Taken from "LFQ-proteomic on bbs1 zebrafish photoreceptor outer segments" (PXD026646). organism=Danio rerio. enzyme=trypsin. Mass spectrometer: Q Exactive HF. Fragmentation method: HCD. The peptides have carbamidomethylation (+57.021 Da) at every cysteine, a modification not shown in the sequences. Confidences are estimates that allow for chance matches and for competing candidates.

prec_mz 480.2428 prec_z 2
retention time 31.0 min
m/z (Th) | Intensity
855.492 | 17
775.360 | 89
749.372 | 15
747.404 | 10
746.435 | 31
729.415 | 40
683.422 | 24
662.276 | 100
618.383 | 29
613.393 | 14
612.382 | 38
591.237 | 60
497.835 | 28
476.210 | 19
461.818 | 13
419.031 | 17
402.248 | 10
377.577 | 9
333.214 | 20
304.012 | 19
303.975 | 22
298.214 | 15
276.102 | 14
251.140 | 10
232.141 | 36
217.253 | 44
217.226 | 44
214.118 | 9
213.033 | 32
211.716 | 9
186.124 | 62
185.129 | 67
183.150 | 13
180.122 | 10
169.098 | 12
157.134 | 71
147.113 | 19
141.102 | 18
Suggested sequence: ALLADEDGR
Assignment confidence: 99%
Mods: none
Monoisotopic mass: 958.4720 Da
Mass error: -1.0 ppm
Matched intensity: 41%
Cleavages seen: 5 of 8
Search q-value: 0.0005
Protein's organism: Danio rerio
Neutral mass: 958.471 Da
Identified fragments: a2 at 157.13, b2 at 185.13, y2 at 232.14, b3 at 298.21, y4 at 476.21, y5 at 591.24, y6 at 662.28, y7 at 775.36